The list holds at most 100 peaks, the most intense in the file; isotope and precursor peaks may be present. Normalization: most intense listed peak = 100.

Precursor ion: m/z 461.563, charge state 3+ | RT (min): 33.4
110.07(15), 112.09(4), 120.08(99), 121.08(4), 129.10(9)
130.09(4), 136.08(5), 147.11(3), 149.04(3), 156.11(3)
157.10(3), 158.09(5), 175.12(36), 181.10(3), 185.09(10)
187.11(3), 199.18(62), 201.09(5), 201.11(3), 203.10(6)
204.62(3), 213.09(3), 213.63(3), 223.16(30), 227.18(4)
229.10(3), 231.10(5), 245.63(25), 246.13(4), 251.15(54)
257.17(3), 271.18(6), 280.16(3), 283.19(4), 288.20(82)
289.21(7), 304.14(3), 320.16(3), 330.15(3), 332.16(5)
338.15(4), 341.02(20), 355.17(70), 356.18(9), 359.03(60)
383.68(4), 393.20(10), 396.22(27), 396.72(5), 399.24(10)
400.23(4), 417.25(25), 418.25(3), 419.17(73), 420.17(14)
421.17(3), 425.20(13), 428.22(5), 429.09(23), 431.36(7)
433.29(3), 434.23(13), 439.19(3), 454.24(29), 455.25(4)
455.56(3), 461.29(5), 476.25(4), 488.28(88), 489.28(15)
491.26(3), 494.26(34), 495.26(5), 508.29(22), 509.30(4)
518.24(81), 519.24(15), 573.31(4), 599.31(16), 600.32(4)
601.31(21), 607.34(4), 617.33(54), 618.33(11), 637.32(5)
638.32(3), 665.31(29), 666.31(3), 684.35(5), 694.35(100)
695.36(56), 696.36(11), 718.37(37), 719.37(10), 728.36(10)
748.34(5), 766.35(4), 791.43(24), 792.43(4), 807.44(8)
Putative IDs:
1) RM[+15.9949]DVFTEAELR	almost certain
Modified residues: oxidation on M2
Monoisotopic mass: 1381.6660 Da
Intensity explained: 53%
Bond coverage: 9 of 10
Source protein: Conserved oligomeric Golgi complex subunit 8 (COG8, Q96MW5)
Location: 234-244
Measured neutral mass: 1381.667 Da
Explained peaks:
120.08  Imm-F
488.28  y4
288.20  y2
518.24  b4
419.17  b3
355.17  b3-CH4SO
617.33  y5
718.37  y6
175.12  y1
665.31  b5
454.24  b4-CH4SO
417.25  y3
601.31  b5-CH4SO
599.31  y5-H2O
489.28  y4 isotope
519.24  b4 isotope
420.17  b3 isotope
618.33  y5 isotope
399.24  y3-H2O
719.37  y6 isotope
356.18  b3-CH4SO isotope
289.21  y2 isotope
271.18  y2-NH3
203.10  internal TE-CO
231.10  internal TE
158.09  y1-NH3
748.34  b6-H2O
201.09  b3-H2O²⁺
112.09  Imm-R-NH3
455.25  b4-CH4SO isotope
383.68  b6²⁺
121.08  Imm-F isotope
600.32  y5-H2O isotope
666.31  b5 isotope
304.14  b2
213.09  internal TE-H2O
455.56  p-H2O³⁺
439.19  b7-H2O²⁺

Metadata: The sample material stems from Homo sapiens. The peptides come from proteins digested with trypsin. Precursor fragmentation: HCD.